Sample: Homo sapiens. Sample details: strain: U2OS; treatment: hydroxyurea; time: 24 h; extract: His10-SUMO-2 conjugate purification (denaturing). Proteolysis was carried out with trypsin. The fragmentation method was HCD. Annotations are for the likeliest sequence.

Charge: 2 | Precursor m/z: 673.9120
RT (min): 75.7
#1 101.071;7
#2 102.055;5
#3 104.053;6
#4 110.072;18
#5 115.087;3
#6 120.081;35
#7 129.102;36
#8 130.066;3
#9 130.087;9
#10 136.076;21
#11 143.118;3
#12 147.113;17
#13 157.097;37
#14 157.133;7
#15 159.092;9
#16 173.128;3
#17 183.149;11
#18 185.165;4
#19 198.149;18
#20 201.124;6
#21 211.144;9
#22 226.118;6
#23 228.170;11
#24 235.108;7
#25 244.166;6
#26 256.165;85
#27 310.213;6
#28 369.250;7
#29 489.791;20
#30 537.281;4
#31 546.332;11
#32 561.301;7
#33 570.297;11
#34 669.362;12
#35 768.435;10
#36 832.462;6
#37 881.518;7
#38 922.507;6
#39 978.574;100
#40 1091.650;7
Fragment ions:
- y1, 147.113
- y5, 570.297
- y6, 669.362
- y7, 768.435
- y8, 881.518
- y9, 978.574
- y9++, 489.791
- y10, 1091.650
- y10++, 546.332
- b1, 157.097
- b2, 256.165
- b3, 369.250
- y1-NH3, 130.087
- a1, 129.102
- a2, 228.170
- internal IP-CO, 183.149
- internal IP, 211.144
- internal VIP, 310.213
- immonium Q, 101.071
- immonium H, 110.072
Call: (+43.01)-LVIPLVVHSAQK
Probability: 0.99
Elemental formula: C62H107N17O16
Explained intensity: 72%
Bonds covered: 8 of 11
Order not fixed by the main ion series: H8-Q11